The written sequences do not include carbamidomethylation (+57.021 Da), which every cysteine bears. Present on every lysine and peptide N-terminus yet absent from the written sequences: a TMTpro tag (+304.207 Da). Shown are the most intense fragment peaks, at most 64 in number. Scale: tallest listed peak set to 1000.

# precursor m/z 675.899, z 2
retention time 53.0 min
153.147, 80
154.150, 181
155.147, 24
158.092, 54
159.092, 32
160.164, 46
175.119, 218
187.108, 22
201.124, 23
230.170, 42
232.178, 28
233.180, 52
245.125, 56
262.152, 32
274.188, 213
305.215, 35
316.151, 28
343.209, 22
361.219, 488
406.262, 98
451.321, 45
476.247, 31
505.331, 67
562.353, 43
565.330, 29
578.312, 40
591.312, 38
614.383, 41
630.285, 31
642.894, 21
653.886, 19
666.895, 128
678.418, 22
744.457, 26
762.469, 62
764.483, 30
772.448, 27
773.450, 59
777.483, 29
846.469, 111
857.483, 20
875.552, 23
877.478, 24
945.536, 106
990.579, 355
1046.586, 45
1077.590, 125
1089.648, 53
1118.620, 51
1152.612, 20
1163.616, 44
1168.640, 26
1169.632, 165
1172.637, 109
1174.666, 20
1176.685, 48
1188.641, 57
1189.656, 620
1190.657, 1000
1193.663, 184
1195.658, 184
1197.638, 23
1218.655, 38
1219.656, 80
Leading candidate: TVGLSLDVSR
How sure: 0.99
Mods: only the fixed ones
Elemental formula: C52[13C]7H104N14[15N]2O19
Calculated mass: 1349.7839 Da
Matched intensity: 34%
Backbone bonds with an ion: 8 of 9
Protein: Serine/threonine-protein kinase SMG1 (Smg1, Q8BKX6)
Measured neutral mass: 1349.783 Da
Order not fixed by the main ion series: L4-S5
Peaks accounted for:
mz,ion
361.219,y3
990.579,b7
175.119,y1
666.895,p-H2O^2+
846.469,y8
945.536,y9
406.262,b1
505.331,b2
762.469,b5
245.125,y2-NH3
158.092,y1-NH3
1089.648,b8
1176.685,b9
562.353,b3
305.215,cleaved tag
262.152,y2
476.247,y4
316.151,internal SLD
744.457,b5-H2O
875.552,b6
343.209,y3-H2O

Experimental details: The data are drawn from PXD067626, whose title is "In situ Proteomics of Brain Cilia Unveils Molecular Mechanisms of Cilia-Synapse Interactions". The sample was taken from Mus musculus. Recorded for this sample: extract: streptavidin-enriched biotinylated proteins; fraction: fraction 6. enzyme=trypsin. Fragmentation used: HCD.